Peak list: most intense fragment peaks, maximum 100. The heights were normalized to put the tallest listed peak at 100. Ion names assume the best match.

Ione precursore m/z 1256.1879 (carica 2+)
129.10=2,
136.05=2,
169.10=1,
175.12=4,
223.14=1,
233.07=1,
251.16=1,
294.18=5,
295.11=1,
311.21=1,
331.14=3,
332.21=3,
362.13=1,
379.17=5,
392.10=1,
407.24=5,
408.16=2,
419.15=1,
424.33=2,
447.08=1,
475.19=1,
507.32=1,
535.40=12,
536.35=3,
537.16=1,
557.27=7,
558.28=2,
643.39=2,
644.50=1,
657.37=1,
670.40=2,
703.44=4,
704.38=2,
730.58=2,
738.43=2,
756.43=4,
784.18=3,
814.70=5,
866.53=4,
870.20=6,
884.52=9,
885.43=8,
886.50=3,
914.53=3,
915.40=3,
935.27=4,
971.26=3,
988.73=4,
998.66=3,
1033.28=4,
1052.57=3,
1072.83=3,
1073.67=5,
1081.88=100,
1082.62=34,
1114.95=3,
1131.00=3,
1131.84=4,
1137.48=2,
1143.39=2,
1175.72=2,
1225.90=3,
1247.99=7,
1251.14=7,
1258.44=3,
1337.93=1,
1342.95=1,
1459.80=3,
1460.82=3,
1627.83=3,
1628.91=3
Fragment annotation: 175.12 = y1, 233.07 = b2-H2O, 331.14 = y3, 557.27 = y5, 558.28 = y5 M+1, 670.40 = y6, 730.58 = y13++, 738.43 = b7-H2O, 756.43 = b7, 866.53 = b8-H2O, 884.52 = b8, 885.43 = y8, 886.50 = y8 M+1, 998.66 = y9, 1033.28 = y19++, 1052.57 = b10, 1081.88 = y20++, 1459.80 = y13, 1460.82 = y13 M+1, 1627.83 = y15, 1628.91 = y15 M+1
Likeliest peptide: YSVPPVLQPAPHQVITNLPEGVR
Certainty: high, 99%
Alternatives: none found
Modified residues: none; Formula: C115H183N31O32; Precursor error: -1.3 ppm; Share of listed intensity explained: 50%; Backbone bonds with an ion: 11 of 22; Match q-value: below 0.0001; Source protein: Nuclear receptor co-repressor 1 (Ncor1, E9Q9Y2); Position in protein: 6-28; Observed mass: 2510.361 Da; Order taken from the database: Y1-V3, P5-L7, P9-A10, P11-V14, T16-N17, P19-E20, G21-V22

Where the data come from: Organism: Mus musculus. Recorded for this sample: strain: TX1072 female embryonic stem cell line or derived clone; material: embryonic stem cell nuclear extract; extract: anti-FLAG immunoprecipitation, on-bead digest. The digesting enzyme was trypsin. Peptides were fragmented with HCD and the spectra were recorded on Orbitrap Fusion. Expect fragment mass errors of up to 0.5 m/z.